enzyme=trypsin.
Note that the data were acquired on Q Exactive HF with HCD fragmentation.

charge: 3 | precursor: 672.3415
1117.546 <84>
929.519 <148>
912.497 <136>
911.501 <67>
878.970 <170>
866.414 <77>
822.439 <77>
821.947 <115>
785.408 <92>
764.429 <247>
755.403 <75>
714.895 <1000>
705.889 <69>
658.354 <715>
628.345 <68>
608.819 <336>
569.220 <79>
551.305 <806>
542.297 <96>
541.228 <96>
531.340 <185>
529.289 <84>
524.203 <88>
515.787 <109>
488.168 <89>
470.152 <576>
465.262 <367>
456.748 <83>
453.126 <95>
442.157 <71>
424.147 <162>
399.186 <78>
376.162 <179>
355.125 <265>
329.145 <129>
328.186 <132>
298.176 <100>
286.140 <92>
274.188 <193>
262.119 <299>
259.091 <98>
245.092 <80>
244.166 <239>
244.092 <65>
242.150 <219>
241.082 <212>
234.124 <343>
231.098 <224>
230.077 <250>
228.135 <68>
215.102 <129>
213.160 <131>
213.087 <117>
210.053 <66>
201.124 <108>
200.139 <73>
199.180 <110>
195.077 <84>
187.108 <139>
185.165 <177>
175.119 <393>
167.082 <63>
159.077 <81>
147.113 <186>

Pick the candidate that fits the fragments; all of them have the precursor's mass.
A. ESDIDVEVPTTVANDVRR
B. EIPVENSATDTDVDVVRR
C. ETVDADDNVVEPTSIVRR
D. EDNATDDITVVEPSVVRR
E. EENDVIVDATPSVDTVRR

Select E (EENDVIVDATPSVDTVRR). How many b and y ions match? 1 for A, 1 for B, 2 for C, 1 for D and 14 for E.

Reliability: 99%
Peaks accounted for: 175.119 = y1 | 185.165 = VI-CO internal | 187.108 = SV internal | 201.124 = TV internal | 213.160 = VI internal | 215.102 = DV internal | 230.077 = ND internal | 231.098 = a2 | 241.082 = b2-H2O | 244.092 = EN internal | 259.091 = b2 | 286.140 = VDA internal | 328.186 = DVI internal | 329.145 = NDV internal | 355.125 = b3-H2O | 399.186 = PSVD internal | 456.748 = y8-NH3^2 | 465.262 = y8^2 | 470.152 = b4-H2O | 488.168 = b4 | 515.787 = y9^2 | 531.340 = y4 | 542.297 = y10-H2O^2 | 551.305 = y10^2 | 569.220 = b5-H2O | 608.819 = y11^2 | 658.354 = y12^2 | 705.889 = y13-H2O^2 | 714.895 = y13^2 | 764.429 = y14^2 | 821.947 = y15^2 | 878.970 = y16^2 | 911.501 = y8-H2O | 912.497 = y8-NH3 | 929.519 = y8